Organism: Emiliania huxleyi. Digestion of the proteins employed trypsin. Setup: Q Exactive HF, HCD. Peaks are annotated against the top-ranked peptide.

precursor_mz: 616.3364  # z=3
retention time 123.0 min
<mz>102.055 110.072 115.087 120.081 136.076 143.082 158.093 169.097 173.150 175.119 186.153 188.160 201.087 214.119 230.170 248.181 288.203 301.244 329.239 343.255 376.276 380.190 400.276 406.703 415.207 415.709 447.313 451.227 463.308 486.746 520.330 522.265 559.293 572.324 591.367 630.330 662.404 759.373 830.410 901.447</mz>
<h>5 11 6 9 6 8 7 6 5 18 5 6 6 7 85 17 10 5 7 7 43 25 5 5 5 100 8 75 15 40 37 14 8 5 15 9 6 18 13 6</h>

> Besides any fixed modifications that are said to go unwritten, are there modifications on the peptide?
Yes, namely a TMT 6/10/11-plex tag on the N-terminus and a TMT 6/10/11-plex tag on K16.

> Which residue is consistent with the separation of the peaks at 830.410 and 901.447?
The step is 71.037; alanine (A) has residue mass 71.037 and matches it.

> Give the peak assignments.
376.276  y_1
463.308  y_2
520.330  y_3
591.367  y_4
662.404  y_5
559.293  b_3
630.330  b_4
759.373  b_5
830.410  b_6
901.447  b_7
214.119  internal-AAA
102.055  imm. E
230.170  whole tag

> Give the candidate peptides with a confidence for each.
[+229.1629]-EAEAEAAAAAAAAGSK[+229.1629]
Estimated probability: 99%

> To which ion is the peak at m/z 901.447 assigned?
Peak at m/z 901.447, assigned b_7: the first 7 residues (EAEAEAA), charge 1+.

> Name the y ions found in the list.
y1, y2, y3, y4 and y5.

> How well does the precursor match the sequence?
Theoretical m/z 616.3352; mass error +1.9 ppm.

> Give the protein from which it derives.
Thioredoxin domain-containing protein (EMIHUDRAFT_119128, R1DZB4), residues 41 to 56; it is shared, with other genes numbering 1.